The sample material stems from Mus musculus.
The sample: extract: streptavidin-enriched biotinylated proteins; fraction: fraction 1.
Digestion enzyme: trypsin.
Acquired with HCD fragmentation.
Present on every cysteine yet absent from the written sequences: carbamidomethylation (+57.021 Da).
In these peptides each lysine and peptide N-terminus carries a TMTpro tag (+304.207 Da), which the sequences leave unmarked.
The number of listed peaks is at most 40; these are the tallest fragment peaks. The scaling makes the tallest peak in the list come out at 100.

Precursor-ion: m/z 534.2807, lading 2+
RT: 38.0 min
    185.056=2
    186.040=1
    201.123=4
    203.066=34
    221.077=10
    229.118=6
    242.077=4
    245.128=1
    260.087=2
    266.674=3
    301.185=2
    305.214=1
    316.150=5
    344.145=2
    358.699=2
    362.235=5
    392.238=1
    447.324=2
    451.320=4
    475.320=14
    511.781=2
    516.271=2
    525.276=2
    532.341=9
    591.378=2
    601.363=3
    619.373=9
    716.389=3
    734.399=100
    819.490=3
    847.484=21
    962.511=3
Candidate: GLGSDLDS - 99%
Mods: only the fixed ones
Calculated monoisotopic mass: 1066.5467 Da
Error: +0.1 ppm
Neutral mass: 1066.547 Da
Order not shown by the fragments: none
Interpreted peaks:
    185.056=2 ?
    186.040=1 ?
    201.123=4 internal DL-28
    203.066=34 y2-18
    221.077=10 y2
    229.118=6 internal DL
    242.077=4 internal GSD-18
    245.128=1 ?
    260.087=2 internal GSD
    266.674=3 ?
    301.185=2 ?
    305.214=1 intact tag
    316.150=5 y3-18
    344.145=2 internal DLD
    358.699=2 ?
    362.235=5 b1
    392.238=1 ?
    447.324=2 a2
    451.320=4 ?
    475.320=14 b2
    511.781=2 ?
    516.271=2 ?
    525.276=2 precursor-18^2+
    532.341=9 b3
    591.378=2 a4
    601.363=3 b4-18
    619.373=9 b4
    716.389=3 b5-18
    734.399=100 b5
    819.490=3 a6
    847.484=21 b6
    962.511=3 b7